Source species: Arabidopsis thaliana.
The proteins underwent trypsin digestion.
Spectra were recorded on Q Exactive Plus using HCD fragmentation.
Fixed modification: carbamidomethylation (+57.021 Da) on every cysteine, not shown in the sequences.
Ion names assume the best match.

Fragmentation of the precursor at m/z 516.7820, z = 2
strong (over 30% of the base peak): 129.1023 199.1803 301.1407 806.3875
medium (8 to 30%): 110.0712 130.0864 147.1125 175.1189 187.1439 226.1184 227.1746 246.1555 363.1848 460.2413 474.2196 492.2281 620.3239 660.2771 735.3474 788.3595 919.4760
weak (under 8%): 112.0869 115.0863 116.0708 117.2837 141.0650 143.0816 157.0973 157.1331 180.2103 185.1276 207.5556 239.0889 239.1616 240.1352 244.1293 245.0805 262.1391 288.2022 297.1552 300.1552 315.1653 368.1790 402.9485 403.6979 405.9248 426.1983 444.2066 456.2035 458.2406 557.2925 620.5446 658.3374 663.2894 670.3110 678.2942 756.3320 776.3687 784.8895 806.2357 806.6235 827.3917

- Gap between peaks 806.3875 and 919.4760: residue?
  The separation is 113.0885, consistent with leucine or isoleucine (L/I) at residue mass 113.0841.

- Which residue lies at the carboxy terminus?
  K (lysine).

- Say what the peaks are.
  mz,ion
129.1023,y1-H2O
130.0864,y1-NH3
147.1125,y1
157.1331,int(LA-CO)
185.1276,int(LA)
199.1803,a2
227.1746,b2
244.1293,y2-H2O
262.1391,y2
300.1552,int(LAD)
315.1653,int(ADK)
363.1848,y3
368.1790,y6++
403.6979,y7++
444.2066,int(ADKE)
460.2413,y8++
474.2196,y4-H2O
492.2281,y4
620.3239,y5
735.3474,y6
806.3875,y7
919.4760,y8

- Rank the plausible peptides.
  ILADKETDK
Probability correct: 99%
Could also be: none

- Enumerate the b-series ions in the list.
  b2.

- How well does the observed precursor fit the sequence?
  The calculated m/z is 516.7822, so the error is -0.4 ppm.

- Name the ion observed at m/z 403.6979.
  m/z 403.6979 is y7++: the last 7 residues (ADKETDK), charge 2+.